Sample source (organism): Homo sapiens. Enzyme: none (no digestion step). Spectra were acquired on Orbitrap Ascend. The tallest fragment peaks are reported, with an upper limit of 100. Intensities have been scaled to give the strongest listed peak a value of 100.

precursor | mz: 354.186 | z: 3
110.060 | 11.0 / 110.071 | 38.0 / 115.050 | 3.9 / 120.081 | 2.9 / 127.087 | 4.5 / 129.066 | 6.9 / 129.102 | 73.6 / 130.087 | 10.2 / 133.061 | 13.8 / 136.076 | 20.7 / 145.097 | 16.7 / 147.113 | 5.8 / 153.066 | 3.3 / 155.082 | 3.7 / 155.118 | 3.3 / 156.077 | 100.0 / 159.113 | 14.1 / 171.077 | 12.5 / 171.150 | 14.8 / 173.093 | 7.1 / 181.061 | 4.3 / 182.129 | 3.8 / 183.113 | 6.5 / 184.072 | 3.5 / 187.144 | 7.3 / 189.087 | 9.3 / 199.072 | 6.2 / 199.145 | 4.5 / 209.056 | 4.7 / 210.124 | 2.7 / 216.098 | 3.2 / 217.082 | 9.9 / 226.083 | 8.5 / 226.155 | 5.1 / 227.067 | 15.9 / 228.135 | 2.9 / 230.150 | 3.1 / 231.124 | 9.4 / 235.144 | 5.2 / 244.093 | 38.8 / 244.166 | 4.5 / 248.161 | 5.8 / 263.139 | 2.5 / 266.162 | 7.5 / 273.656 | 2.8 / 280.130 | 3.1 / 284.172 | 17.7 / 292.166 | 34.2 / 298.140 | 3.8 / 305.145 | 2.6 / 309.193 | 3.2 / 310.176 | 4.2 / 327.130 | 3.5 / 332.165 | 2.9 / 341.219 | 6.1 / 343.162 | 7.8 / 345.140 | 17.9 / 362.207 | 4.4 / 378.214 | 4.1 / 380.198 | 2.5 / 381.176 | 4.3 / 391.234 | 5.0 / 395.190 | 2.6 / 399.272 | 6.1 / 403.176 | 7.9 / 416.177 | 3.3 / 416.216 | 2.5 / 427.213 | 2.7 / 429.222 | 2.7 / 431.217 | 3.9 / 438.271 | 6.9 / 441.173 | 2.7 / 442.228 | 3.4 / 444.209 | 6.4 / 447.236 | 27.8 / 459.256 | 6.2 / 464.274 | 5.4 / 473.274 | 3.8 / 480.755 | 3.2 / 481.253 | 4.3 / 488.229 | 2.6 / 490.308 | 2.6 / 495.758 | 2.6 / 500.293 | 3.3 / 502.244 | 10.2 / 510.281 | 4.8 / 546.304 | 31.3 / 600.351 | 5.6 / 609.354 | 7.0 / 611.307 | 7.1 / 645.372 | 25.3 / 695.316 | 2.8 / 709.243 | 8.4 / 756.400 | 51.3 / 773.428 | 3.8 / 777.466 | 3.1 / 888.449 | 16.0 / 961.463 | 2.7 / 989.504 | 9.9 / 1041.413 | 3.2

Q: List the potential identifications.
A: ATDQVVYKH
Chance of being right: 0.99
Could also be: none found

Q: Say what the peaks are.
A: 110.071 [imm(H)]; 136.076 [imm(Y)]; 145.097 [a2]; 155.082 [b2-H2O]; 156.077 [y1]; 173.093 [b2]; 266.162 [y2-H2O]; 273.656 [y4^2]; 284.172 [y2]; 327.130 [internal-TDQ-H2O]; 343.162 [internal-DQV]; 345.140 [internal-TDQ]; 362.207 [internal-VVY]; 391.234 [internal-VYK]; 416.177 [b4]; 429.222 [y3-H2O]; 442.228 [internal-DQVV]; 444.209 [internal-TDQV]; 447.236 [y3]; 546.304 [y4]; 645.372 [y5]; 756.400 [y6-NH3]; 773.428 [y6]; 989.504 [y8]

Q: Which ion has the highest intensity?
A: The identity of the m/z 156.077 peak is y1: the last residue (H), charge 1+.

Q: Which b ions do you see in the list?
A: b2 and b4.

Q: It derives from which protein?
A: Zinc finger homeobox protein 4 (ZFHX4, Q86UP3), residues 2310 to 2318.